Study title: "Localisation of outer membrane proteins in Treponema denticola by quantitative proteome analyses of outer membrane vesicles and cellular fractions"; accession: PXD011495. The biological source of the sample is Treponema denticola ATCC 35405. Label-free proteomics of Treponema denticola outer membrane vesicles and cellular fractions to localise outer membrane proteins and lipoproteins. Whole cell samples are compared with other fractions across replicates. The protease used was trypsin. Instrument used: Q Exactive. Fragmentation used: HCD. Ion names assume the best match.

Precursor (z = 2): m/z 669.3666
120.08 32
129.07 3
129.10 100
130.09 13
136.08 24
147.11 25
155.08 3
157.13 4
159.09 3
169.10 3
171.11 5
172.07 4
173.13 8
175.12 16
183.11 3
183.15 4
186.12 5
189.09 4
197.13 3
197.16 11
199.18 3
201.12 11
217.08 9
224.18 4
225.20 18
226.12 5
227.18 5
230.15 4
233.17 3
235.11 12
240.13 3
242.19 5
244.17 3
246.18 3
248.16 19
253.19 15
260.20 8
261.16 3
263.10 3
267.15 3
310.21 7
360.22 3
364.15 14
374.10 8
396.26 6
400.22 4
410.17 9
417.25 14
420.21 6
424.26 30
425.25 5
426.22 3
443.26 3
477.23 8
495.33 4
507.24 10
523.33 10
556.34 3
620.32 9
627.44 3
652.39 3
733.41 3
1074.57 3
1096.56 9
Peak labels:
| m/z | ion |
|---|---|
| 129.10 | y(1)-H2O |
| 120.08 | imm. F |
| 147.11 | y(1) |
| 248.16 | y(2) |
| 364.15 | internal-SEF |
| 130.09 | y(1)-NH3 |
| 507.24 | y(5) |
| 1096.56 | y(10) |
| 620.32 | y(6) |
| 477.23 | internal-ISEF |
| 420.21 | y(4) |
| 242.19 | b(2) |
| 230.15 | y(2)-H2O |
| 224.18 | b(2)-H2O |
| 733.41 | y(7) |
Sequence: KISEFILSGDTK (probable, 90%)
Modified residues: none
Molecular formula: C60H100N14O20
Explained intensity: 44%
Bond coverage: 7 of 11
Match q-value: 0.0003
Protein: Acetyl hydrolase, putative (TDE_2263, Q73KF5)
Precursor neutral mass: 1336.719 Da